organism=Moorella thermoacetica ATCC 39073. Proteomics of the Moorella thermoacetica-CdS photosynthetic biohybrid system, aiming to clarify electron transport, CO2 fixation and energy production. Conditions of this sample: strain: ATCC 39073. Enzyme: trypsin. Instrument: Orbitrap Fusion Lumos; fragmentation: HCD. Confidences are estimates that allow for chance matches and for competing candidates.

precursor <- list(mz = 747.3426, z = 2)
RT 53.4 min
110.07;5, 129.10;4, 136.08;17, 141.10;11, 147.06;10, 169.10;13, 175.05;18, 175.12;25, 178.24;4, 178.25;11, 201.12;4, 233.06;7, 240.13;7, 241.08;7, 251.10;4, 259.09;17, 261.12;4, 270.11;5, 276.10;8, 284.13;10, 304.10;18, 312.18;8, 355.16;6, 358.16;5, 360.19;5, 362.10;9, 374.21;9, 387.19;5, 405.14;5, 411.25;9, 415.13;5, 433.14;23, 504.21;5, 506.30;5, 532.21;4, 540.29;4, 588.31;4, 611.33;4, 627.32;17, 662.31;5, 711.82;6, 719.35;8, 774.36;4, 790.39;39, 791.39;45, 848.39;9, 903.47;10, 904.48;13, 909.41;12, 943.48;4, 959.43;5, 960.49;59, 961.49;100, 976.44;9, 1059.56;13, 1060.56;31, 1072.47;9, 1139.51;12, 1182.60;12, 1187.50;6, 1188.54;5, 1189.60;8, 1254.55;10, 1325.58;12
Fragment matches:
| m/z | ion |
|---|---|
| 175.12 | y1 +R |
| 374.21 | y3 +QA |
| 588.31 | y5 +VD |
| 719.35 | y6 +M |
| 848.39 | y7 +E |
| 976.44 | y8 +Q |
| 1139.51 | y9 +Y |
| 1254.55 | y10 +D |
| 1325.58 | y11 +A |
| 711.82 | y12^2 +P |
| 169.10 | b2 +AP |
| 240.13 | b3 +A |
| 355.16 | b4 +D |
| 959.43 | y8-NH3 |
| 141.10 | a2 |
| 136.08 | imm. Y |
Peptide: APADYQEMVDQAR 0.99
Molecular formula: C62H96N18O23S
Matched intensity: 21%
Protein: Protein TusB (Moth_0435, Q2RLC3)
Location: 43-55
Organism: Moorella thermoacetica
Precursor neutral mass: 1492.671 Da
Order taken from the database: V9-D10, Q11-A12